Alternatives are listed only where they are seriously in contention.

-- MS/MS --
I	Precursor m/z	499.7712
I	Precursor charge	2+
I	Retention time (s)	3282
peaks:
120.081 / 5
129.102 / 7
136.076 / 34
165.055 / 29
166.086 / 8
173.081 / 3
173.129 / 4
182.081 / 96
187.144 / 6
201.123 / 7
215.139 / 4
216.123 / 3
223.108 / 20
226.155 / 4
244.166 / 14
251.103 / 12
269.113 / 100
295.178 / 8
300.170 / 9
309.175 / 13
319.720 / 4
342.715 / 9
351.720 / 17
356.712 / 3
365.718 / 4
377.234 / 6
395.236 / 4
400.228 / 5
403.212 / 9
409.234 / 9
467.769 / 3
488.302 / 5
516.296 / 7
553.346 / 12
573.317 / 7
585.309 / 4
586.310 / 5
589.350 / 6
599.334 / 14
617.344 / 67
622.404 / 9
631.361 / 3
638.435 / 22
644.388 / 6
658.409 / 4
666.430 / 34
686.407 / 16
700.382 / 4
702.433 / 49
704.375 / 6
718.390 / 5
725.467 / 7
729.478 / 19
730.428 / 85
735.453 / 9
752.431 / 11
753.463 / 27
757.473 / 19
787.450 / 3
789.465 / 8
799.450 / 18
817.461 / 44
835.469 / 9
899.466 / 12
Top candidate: VM[+15.9949]RLTISY (confidence 0.99)
Error: +1.2 ppm
Intensity explained: 72%
Bond coverage: 7 of 7
Protein's organism: Homo sapiens
Neutral mass: 997.528 Da
Annotated peaks: 136.076: immonium Y; 173.129: int IS-CO; 182.081: y1; 187.144: int LT-CO; 201.123: int IS; 215.139: int LT; 251.103: y2-H2O; 269.113: y2; 300.170: b5-H2O^2; 309.175: b5^2; 356.712: b6-H2O^2; 365.718: b6^2; 400.228: b7-H2O^2; 403.212: b3; 409.234: b7^2; 467.769: precursor-CH4SO^2; 488.302: a4; 516.296: b4; 553.346: b5-CH4SO; 589.350: a5; 599.334: b5-H2O; 617.344: b5; 666.430: b6-CH4SO; 702.433: a6; 730.428: b6; 752.431: y6; 753.463: b7-CH4SO; 789.465: a7; 799.450: b7-H2O; 817.461: b7; 835.469: y7-CH4SO; 899.466: y7

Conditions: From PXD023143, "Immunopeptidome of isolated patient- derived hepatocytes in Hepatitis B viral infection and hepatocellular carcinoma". The specimen is from Homo sapiens. Experimental condition: extract: HLA-I bound peptides (immunoprecipitation). Proteolytic digestion was not part of the sample preparation. The mass spectrometer used was Orbitrap Fusion Lumos, with HCD as the fragmentation method.